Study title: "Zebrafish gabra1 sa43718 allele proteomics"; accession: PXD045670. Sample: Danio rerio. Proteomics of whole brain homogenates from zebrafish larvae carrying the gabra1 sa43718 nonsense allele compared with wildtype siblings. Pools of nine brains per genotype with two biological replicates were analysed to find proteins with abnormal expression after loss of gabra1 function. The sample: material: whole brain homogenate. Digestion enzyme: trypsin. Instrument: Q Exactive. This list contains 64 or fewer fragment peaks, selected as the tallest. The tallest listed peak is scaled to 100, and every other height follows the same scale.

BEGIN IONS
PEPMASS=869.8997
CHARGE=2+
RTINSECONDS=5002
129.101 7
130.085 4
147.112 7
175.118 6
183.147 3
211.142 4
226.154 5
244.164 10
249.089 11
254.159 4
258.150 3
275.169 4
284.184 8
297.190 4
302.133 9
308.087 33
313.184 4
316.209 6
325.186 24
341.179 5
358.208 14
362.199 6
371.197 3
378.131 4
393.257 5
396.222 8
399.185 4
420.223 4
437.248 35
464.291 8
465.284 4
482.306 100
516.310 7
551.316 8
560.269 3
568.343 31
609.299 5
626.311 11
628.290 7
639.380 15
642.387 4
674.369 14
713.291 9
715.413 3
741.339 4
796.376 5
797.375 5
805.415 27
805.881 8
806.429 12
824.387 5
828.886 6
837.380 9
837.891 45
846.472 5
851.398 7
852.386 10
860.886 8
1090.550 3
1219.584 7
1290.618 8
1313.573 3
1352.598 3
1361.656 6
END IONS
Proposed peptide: M[+15.9949]TEAAEEDRTLNSQK 90%
Modifications: oxidation on M1
Theoretical neutral mass: 1737.7839 Da
Precursor mass error: +0.5 ppm
Share of listed intensity explained: 20%
Source protein: Protein IWS1 homolog isoform X1 (iws1, A0A8M1RRH3)
Residues: 574-588
Protein's organism: Danio rerio
Precursor neutral mass: 1737.785 Da
Order not shown by the fragments: E7-D8, R9-N12
Matched peaks: y1-H2O = 129.101, y1-NH3 = 130.085, y1 = 147.112, b2 = 249.089, y2 = 275.169, y3 = 362.199, b3 = 378.131, y14^2 = 796.376, parent-CH4SO^2 = 837.891, y7 = 846.472, parent-H2O^2 = 860.886, y9 = 1090.550, y10 = 1219.584, y11 = 1290.618, y12 = 1361.656